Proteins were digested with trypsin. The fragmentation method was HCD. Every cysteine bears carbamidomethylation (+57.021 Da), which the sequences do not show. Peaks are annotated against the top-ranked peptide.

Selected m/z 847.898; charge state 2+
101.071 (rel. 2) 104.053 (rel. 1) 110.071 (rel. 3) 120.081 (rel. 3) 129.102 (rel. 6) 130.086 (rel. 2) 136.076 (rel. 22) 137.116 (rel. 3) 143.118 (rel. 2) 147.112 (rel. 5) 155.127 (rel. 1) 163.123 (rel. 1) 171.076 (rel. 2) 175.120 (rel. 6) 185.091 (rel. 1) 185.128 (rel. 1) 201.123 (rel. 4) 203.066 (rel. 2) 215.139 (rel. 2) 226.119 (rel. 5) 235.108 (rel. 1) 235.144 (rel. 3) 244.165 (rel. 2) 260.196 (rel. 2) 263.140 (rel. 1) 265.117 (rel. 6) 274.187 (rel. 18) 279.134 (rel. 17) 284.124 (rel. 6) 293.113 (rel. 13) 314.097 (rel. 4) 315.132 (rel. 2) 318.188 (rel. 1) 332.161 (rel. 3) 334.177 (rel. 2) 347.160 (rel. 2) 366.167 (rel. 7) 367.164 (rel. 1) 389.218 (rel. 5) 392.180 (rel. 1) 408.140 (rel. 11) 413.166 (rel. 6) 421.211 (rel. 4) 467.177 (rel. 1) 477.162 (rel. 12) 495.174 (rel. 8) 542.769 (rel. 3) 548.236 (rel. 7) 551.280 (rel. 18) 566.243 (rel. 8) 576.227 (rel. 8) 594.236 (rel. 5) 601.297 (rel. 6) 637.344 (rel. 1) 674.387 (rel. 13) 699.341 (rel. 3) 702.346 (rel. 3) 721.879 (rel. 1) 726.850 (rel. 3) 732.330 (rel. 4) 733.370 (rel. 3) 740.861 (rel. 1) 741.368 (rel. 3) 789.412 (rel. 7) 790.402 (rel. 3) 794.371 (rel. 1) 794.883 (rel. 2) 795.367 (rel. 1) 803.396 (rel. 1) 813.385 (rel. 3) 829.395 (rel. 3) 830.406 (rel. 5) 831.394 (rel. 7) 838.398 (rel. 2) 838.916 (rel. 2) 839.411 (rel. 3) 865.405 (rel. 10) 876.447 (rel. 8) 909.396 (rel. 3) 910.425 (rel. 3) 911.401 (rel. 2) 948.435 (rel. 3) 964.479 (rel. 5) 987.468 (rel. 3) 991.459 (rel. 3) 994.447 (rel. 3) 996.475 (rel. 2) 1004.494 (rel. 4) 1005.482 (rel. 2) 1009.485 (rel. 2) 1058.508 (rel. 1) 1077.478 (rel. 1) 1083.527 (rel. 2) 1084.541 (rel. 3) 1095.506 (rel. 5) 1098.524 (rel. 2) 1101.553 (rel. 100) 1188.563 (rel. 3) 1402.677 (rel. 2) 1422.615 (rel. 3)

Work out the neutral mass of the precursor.
(m/z − 1.00728) × 2 = 1693.781 Da.

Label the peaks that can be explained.
Q immonium = 101.071, Y immonium = 136.076, y1 = 175.120, TV internal = 201.123, DS internal = 203.066, LT internal = 215.139, PQ internal = 226.119, a2 = 265.117, y2 = 274.187, b2 = 293.113, b3 = 408.140, a4 = 467.177, b4-H2O = 477.162, b4 = 495.174, y10-NH3 2+ = 542.769, y10 2+ = 551.280, a5 = 566.243, b5-H2O = 576.227, b5 = 594.236, y6 = 674.387, y7 = 789.412, y8 = 876.447, y9-NH3 = 987.468, y9 = 1004.494, y10-H2O = 1083.527, y10-NH3 = 1084.541, y10 = 1101.553, y13 = 1402.677

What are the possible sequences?
YEDSVPQSN(deam)GELTVR
Estimated confidence: 0.99

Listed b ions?
b2, b3, b4 and b5.

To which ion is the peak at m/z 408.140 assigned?
The annotation at m/z 408.140 is b3, which stands for the first 3 residues (YED), charge 1+.

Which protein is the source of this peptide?
Synaptotagmin-like protein 3 (SYTL3, Q4VX76), residues 440 to 454.

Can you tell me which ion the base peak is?
m/z 1101.553 is identified as y10, representing the last 10 residues (PQSNGELTVR), charge 1+.